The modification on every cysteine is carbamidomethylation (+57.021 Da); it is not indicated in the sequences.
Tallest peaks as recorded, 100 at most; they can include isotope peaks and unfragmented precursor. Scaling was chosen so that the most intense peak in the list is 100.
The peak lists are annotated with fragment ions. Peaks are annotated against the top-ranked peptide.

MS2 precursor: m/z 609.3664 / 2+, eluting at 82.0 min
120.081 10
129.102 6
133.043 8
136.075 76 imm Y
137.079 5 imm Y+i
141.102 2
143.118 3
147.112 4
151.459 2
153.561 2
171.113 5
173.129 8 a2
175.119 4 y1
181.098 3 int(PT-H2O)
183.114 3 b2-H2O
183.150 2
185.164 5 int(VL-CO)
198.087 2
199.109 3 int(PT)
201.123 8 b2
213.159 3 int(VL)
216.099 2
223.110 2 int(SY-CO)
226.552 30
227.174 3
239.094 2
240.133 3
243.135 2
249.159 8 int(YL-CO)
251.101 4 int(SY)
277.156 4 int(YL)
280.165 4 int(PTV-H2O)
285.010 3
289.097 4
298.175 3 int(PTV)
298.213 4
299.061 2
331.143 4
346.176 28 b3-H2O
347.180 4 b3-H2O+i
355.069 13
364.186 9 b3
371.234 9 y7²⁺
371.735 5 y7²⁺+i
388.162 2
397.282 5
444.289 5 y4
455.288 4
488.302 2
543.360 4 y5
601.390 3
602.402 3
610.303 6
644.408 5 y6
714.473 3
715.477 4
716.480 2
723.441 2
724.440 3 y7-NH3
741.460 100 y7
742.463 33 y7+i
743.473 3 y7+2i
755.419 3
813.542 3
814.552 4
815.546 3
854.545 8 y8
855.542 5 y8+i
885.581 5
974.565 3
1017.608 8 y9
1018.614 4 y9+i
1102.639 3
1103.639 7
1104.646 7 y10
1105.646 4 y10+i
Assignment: LSYLPTVVLGR - firm
Modifications: none
Elemental formula: C57H96N14O15
Precursor error: +0.2 ppm
Explained intensity: 68%
Cleavages seen: 8 of 10
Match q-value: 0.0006
Organism: Fervidobacterium changbaicum
Observed mass: 1216.718 Da
Residues whose order the peaks leave open: V8-G10
Likely interfering peptide: IGCAVIIEVLK, 2+, precursor 607.86. Ions: 147.112 y1 | 171.113 b2 | 331.143 b3 | 601.390 y5 | 714.473 y6 | 813.542 y7

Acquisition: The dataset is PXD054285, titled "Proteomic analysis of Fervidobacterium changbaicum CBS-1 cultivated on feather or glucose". Sample species: Fervidobacterium changbaicum. The sample: strain: CBS-1; genome: CP026721. The proteins were cleaved with trypsin. MS/MS acquired on Orbitrap Exploris 480.